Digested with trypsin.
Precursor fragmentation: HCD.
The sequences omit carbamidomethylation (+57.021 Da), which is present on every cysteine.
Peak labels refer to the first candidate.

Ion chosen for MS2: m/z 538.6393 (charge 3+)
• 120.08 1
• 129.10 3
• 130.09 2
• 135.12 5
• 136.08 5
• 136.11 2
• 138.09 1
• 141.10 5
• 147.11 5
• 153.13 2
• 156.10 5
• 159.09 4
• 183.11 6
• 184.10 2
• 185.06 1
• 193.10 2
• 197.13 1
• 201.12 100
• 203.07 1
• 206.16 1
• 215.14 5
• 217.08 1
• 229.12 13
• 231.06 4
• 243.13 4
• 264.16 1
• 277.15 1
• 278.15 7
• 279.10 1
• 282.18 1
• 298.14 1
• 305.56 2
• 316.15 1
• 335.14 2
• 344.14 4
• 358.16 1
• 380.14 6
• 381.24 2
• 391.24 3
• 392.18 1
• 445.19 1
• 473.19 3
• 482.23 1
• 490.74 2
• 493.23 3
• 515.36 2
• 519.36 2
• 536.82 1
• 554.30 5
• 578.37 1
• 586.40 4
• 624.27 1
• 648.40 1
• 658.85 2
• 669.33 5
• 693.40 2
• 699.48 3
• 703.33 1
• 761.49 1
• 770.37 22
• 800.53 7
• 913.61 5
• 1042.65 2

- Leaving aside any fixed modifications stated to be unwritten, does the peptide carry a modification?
  Yes, the peptide is modified: a heavy SILAC label on K11 and a heavy SILAC label on K14.

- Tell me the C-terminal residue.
  It is lysine (K).

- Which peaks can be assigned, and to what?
  y1 +K[Label:13C(6)] = 153.13 | y2 +E = 282.18 | y3 +V = 381.24 | y4 +K[Label:13C(6)] = 515.36 | y5 +A = 586.40 | y6 +L = 699.48 | y7 +T = 800.53 | y8 +L = 913.61 | y9 +E = 1042.65 | y10++ +L = 578.37 | y12++ +DD = 693.40 | b2 +DI = 229.12 | b3 +D = 344.14 | y1-H2O = 135.12 | y1-NH3 = 136.11 | y2-H2O = 264.16 | a2 = 201.12 | a3 = 316.15 | internal LT-H2O = 197.13 | internal DD-CO = 203.07 | internal AK[Label:13C(6)] = 206.16 | internal LT = 215.14 | internal DD = 231.06 | internal LE = 243.13 | internal DLE = 358.16 | internal DDLE = 473.19

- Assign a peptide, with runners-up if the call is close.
  DIDDLELTLAK[Label:13C(6)]VEK[Label:13C(6)] (secure, 99%)

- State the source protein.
  Myosin-2 (Myh2, G3UW82), residues 960 to 973 (shared; other genes: 6).

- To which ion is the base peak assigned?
  Identity of m/z 201.12: a2 - the first 2 residues (DI), charge 1+, minus CO.